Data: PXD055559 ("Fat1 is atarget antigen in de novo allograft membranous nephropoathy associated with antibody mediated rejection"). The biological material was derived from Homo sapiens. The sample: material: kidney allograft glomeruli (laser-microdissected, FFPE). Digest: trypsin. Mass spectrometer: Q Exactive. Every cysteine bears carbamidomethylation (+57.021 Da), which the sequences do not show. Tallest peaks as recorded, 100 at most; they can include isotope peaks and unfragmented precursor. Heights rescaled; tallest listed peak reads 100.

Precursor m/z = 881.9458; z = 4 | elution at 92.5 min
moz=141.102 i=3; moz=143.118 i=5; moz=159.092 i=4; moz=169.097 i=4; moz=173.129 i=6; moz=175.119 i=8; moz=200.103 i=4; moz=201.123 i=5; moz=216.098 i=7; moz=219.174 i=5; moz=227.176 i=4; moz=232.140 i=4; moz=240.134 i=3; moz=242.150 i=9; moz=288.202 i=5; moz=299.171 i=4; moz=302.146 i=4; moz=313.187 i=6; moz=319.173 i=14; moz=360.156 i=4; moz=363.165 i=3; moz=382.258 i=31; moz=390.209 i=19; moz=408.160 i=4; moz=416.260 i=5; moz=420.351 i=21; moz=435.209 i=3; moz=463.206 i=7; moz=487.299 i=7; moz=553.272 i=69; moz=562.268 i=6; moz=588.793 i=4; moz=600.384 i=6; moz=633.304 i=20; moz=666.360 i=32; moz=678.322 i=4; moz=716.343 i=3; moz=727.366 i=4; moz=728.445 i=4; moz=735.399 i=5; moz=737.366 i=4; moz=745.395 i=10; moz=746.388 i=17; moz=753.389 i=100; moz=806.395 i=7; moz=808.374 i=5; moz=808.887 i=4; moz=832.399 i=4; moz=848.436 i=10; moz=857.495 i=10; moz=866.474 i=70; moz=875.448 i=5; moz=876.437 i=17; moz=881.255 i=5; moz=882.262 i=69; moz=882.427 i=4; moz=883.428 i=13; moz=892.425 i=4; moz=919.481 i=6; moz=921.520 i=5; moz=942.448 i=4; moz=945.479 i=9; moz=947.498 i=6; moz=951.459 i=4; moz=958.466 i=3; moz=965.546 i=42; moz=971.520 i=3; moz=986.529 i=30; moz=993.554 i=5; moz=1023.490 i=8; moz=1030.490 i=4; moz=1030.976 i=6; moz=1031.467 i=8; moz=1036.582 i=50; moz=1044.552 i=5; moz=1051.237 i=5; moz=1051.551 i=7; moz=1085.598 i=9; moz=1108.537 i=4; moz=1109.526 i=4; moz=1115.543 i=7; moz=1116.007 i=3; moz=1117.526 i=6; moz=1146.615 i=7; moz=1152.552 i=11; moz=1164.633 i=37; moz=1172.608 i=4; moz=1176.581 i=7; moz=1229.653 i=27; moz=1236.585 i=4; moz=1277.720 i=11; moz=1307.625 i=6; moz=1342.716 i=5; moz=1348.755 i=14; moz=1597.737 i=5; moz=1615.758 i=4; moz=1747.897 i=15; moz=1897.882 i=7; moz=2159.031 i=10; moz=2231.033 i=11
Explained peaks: 141.102 int(PA-CO), 169.097 int(PA), 173.129 int(LS-CO), 175.119 y1, 200.103 int(QA), 201.123 int(LS), 216.098 int(ASG), 232.140 y2, 240.134 b2-H2O, 242.150 int(QI), 299.171 int(QAV), 302.146 y3-NH3, 313.187 int(AIQ), 319.173 y3, 363.165 int(TFN), 390.209 y4, 553.272 y5, 562.268 int(PAMYV), 633.304 int(PAMYVA), 666.360 y6, 753.389 y7, 808.374 b13++, 866.474 y8, 892.425 b15++, 965.546 y9, 1036.582 y10, 1116.007 b19-NH3++, 1146.615 y11-H2O, 1164.633 y11, 1236.585 b21-NH3++, 1277.720 y12, 1348.755 y13, 1597.737 b13-H2O, 1615.758 b13, 2231.033 b19-NH3
Plausible peptides:
1. EKMTQIM(ox)FETFNVPAMYVAIQAVLSLYASGR, 65%
2. EKM(ox)TQIMFETFNVPAMYVAIQAVLSLYASGR, 30%
Localization is not certain.
Observed mass: 3523.754 Da